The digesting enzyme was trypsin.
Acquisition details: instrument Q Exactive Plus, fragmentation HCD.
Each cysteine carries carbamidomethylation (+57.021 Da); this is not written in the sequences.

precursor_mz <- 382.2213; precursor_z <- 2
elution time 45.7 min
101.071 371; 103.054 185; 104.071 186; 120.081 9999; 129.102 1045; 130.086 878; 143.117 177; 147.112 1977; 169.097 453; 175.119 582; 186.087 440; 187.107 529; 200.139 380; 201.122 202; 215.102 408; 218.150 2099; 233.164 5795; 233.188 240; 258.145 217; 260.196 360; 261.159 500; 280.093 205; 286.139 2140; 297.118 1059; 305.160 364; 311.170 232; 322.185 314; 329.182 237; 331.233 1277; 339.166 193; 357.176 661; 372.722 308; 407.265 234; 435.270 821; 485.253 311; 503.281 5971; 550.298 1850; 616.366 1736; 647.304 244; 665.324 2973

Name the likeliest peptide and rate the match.
1) FIGDIAK: high, 95%

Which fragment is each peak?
{"120.081": "Imm-F", "129.102": "y1-H2O", "130.086": "y1-NH3", "147.112": "y1", "200.139": "y2-H2O", "201.122": "y2-NH3", "218.150": "y2", "233.164": "a2", "261.159": "b2", "286.139": "int. IGD", "331.233": "y3", "357.176": "int. GDIA", "503.281": "y5", "616.366": "y6"}